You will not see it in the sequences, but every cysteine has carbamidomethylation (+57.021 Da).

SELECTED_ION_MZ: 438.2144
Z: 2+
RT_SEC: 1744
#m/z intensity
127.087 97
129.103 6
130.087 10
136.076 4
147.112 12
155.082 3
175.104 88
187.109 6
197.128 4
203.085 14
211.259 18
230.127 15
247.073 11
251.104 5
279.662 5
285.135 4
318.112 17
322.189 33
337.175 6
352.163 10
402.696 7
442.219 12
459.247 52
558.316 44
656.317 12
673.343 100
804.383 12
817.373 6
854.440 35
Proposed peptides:
  AMDVHFR (0.99)
Modified residues: none | Elemental formula: C38H58N12O10S | Calculated monoisotopic mass: 874.4120 Da | Precursor error: +2.6 ppm | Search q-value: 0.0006 | Protein match: Glucose-6-phosphate isomerase (pgi, Q57F73) | Location: 297-303 | Species: Brucella abortus | Precursor neutral mass: 874.414 Da | Cleavage: one end was not made by the enzyme | Order not fixed by the main ion series: F6-R7
Identified fragments: {"322.189": "y2", "459.247": "y3", "558.316": "y4", "279.662": "y4²⁺", "673.343": "y5", "337.175": "y5²⁺", "804.383": "y6", "402.696": "y6²⁺", "203.085": "b2", "318.112": "b3", "442.219": "y3-NH3", "656.317": "y5-NH3", "247.073": "int MD", "285.135": "int HF", "352.163": "int DVH"}

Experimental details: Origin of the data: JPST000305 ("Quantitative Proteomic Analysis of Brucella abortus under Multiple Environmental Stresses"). Species: Brucella abortus. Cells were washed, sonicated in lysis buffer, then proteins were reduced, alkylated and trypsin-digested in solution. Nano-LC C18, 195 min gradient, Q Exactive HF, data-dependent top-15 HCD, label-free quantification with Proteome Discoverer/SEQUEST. Sample details: strain: 104-M; material: cells. Enzyme: trypsin.